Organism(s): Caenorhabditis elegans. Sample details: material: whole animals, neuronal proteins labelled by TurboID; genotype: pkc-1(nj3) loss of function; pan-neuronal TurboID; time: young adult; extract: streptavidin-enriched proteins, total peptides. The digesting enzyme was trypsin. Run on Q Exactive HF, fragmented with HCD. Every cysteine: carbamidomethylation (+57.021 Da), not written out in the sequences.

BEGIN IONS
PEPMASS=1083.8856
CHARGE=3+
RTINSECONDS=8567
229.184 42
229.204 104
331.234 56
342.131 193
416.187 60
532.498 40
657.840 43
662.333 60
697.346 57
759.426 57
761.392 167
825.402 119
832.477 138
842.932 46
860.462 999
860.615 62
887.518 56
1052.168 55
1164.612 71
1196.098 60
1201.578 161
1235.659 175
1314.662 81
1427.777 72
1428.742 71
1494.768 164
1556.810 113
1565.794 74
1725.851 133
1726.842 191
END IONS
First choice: SRGDFVVVPEDLLEQACVANYKEGLEALK 99%
Modifications: only the fixed ones
Calculated monoisotopic mass: 3248.6387 Da
Precursor error: -1.2 ppm
Intensity explained: 71%
Bond coverage: 15 of 28
From protein: Acetyl-CoA carboxylase (pod-2, H2L0M0)
Residues: 315-343
Protein's organism: Caenorhabditis elegans
Neutral mass: 3248.635 Da
Order not shown by the fragments: S1-D4, F5-V6, P9-D11, C17-V18, N20-Y21, E23-E26, A27-K29
Annotated peaks: 331.234 -> y3 | 342.131 -> int. PED | 416.187 -> b4 | 657.840 -> b12^2+ | 662.333 -> b6 | 759.426 -> y7 | 761.392 -> b7 | 842.932 -> b15^2+ | 860.462 -> b8 | 887.518 -> y8 | 1164.612 -> y10 | 1201.578 -> b11 | 1235.659 -> y11 | 1314.662 -> b12 | 1427.777 -> b13 | 1494.768 -> y13 | 1556.810 -> b14 | 1565.794 -> y14